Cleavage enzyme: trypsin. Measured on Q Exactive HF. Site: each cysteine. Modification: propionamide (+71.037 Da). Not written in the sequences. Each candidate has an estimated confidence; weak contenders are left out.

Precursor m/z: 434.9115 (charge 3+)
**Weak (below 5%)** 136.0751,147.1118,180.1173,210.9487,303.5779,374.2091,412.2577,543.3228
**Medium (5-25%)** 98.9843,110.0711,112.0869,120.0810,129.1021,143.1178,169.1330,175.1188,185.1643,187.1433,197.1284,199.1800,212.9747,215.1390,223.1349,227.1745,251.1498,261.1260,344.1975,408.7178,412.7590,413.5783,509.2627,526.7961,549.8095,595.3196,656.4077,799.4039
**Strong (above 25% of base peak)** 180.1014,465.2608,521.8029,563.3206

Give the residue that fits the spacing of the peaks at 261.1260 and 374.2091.
Delta = 113.0831; match: leucine or isoleucine (L/I) (residue mass 113.0841).

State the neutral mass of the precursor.
That works out to 1301.713 Da: (m/z − 1.00728) × 3.

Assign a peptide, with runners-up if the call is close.
LM(+15.99)LLELENRR
Confidence: 99%

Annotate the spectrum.
ion	m/z
imm R-NH3	112.09
y1	175.12
b2-CH4SO	197.13
int LL-CO	199.18
y3²⁺	223.13
int LL	227.17
b2	261.13
y5²⁺	344.20
b3	374.21
y6²⁺	408.72
precursor-CH4SO³⁺	413.58
y7²⁺	465.26
y8²⁺	521.80
y9-CH4SO²⁺	563.32
y9²⁺	595.32
y6-NH3	799.40